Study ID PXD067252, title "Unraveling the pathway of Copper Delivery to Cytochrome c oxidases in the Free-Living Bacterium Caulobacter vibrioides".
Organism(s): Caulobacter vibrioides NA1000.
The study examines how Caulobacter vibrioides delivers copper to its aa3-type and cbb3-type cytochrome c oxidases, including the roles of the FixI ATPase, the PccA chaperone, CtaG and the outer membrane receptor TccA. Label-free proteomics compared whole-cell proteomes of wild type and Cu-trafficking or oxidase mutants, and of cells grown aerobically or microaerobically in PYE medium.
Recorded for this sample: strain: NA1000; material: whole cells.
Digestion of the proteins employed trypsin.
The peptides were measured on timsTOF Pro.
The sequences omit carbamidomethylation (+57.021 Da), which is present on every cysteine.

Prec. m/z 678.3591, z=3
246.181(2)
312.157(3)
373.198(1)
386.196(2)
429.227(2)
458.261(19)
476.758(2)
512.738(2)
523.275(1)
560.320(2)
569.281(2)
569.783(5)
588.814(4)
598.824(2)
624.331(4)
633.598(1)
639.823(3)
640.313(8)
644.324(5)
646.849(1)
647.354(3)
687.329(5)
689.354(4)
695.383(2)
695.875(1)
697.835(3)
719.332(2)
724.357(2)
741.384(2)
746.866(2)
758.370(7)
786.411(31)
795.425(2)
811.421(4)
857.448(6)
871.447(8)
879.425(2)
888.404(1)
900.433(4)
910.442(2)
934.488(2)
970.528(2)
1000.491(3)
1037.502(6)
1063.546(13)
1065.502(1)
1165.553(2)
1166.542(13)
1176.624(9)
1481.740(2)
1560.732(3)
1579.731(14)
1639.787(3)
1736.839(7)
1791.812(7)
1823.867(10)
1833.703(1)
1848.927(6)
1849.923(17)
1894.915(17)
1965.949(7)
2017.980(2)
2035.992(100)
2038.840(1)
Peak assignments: y(8)^2 429.227 | y(9)-H2O^2 476.758 | b(10)-H2O^2 523.275 | y(5) 560.320 | b(11)^2 588.814 | b(12)^2 624.331 | b(6) 644.324 | y(12)^2 646.849 | y(6) 689.354 | y(13)^2 695.383 | b(7)-NH3 724.357 | b(7) 741.384 | y(7) 786.411 | y(8) 857.448 | b(17)-H2O^2 871.447 | y(9) 970.528 | b(10) 1063.546 | b(11) 1176.624 | y(17) 1848.927
Possible peptides:
1. AISKDEPPPQIAPESAQVR: highly likely
Modifications: none
Calculated monoisotopic mass: 2032.0589 Da
Mass error: -1.7 ppm
Share of listed intensity explained: 26%
Bond coverage: 8 of 18
Protein's organism: Caulobacter vibrioides
Precursor neutral mass: 2032.055 Da
Stretches of unproven order: A1-I2, S3-E6, P8-Q10, S15-R19